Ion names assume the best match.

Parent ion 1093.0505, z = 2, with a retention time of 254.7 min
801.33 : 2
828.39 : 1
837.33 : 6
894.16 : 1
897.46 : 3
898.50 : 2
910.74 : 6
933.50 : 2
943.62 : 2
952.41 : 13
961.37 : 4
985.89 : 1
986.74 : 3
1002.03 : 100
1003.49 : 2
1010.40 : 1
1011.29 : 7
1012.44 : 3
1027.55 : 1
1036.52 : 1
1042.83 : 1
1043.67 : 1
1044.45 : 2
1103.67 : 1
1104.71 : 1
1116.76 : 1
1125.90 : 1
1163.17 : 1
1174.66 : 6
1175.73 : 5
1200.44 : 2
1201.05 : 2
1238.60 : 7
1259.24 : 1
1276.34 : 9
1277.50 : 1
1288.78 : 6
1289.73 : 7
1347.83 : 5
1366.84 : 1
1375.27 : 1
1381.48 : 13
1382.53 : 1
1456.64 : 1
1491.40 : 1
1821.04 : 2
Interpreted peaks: y8 (897.46), y9 +N (1011.29), y13 (1381.48), b10 (1174.66), b11 +N (1288.78), y8+i (898.50), y9+i (1012.44), b10+i (1175.73), y13+i (1382.53)
Peptide matches:
1. [TMT6plex]-AGFALDEGLANPTDAFTVF (90%)
Share of listed intensity explained: 19% | Backbone bonds with an ion: 3 of 18 | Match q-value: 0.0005 | Measured neutral mass: 2184.086 Da | Termini: one end was not made by the enzyme

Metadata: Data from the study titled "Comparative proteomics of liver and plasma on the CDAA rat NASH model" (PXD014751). The origin of the sample is Rattus norvegicus. Digestion of the proteins employed trypsin. Note that the data were acquired on Orbitrap Fusion Lumos with CID fragmentation. Fragment tolerance: 0.5 m/z.